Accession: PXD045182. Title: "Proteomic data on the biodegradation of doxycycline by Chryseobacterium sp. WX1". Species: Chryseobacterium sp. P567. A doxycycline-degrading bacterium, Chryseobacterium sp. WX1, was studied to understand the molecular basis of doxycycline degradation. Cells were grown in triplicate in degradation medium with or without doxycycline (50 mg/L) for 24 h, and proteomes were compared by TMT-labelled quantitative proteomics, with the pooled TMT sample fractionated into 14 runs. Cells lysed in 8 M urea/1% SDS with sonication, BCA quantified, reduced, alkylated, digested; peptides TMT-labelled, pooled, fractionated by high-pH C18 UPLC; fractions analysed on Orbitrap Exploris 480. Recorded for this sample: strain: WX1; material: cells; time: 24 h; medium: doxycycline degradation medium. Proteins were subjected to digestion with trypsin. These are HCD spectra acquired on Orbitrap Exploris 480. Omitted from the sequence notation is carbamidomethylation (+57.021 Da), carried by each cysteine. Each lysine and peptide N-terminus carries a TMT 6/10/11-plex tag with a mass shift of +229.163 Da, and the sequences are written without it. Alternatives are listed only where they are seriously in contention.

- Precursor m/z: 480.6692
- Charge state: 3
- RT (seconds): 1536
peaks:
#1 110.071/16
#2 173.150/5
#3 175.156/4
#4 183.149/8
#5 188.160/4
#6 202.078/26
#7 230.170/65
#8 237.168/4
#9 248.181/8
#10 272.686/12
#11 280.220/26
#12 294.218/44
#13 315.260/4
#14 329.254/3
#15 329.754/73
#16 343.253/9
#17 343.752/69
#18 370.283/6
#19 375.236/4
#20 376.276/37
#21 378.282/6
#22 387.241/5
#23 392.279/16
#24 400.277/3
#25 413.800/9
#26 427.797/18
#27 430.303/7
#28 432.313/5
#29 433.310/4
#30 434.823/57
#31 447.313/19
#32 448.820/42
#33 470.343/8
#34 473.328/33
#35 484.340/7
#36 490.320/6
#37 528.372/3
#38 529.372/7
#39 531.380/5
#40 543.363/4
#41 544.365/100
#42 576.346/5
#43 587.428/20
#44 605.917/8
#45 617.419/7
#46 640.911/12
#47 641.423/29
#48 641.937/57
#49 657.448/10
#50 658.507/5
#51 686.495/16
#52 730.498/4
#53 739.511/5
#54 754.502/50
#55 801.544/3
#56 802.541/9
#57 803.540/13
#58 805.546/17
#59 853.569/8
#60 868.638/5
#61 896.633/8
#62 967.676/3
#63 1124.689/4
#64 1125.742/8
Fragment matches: tag ion (230.170) | y2^2+ (237.168) | y3^2+ (272.686) | a1 (315.260) | b1 (343.253) | y1 (376.276) | b4^2+ (448.820) | y2 (473.328) | b5^2+ (484.340) | y3 (544.365) | a4 (868.638) | b4 (896.633) | b5 (967.676)
Top hit: IKPVAPK, 0.80
Precursor neutral mass: 1438.986 Da